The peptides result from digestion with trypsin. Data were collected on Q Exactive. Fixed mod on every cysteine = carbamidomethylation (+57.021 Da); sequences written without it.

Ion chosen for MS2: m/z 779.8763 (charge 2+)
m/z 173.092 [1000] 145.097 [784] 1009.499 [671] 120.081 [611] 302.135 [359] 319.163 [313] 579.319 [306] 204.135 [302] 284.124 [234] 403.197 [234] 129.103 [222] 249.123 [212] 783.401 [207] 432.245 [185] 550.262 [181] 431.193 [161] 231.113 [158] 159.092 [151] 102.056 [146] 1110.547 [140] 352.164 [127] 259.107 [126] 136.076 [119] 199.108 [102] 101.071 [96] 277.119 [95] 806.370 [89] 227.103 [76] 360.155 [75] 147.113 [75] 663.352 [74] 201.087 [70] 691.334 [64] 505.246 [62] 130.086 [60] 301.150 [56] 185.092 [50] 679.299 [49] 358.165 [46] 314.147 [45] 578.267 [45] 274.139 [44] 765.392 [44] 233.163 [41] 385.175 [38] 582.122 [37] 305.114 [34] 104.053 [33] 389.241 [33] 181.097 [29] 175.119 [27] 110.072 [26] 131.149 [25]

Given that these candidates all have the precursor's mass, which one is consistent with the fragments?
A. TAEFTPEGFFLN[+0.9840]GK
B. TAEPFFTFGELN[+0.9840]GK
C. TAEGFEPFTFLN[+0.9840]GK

Candidate A: TAEFTPEGFFLN[+0.9840]GK. Ion matches (b and y): 10 for A, 7 for B and 7 for C.

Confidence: 0.99
Peak assignments: 147.113 (y1+), 204.135 (y2+), 319.163 (y3+), 432.245 (y4+), 579.319 (y5+), 783.401 (y7+), 1009.499 (y9+), 1110.547 (y10+), 173.092 (b2+), 302.135 (b3+), 129.103 (y1-H2O+), 130.086 (y1-NH3+), 301.150 (y3-H2O+), 284.124 (b3-H2O+), 431.193 (b4-H2O+), 145.097 (a2+), 274.139 (a3+), 181.097 (internal TP-H2O), 199.108 (internal TP), 201.087 (internal AE), 227.103 (internal PE), 231.113 (internal FT-H2O), 249.123 (internal FT), 259.107 (internal EF-H2O), 277.119 (internal EF), 352.164 (internal GFF), 102.056 (immonium E), 120.081 (immonium F)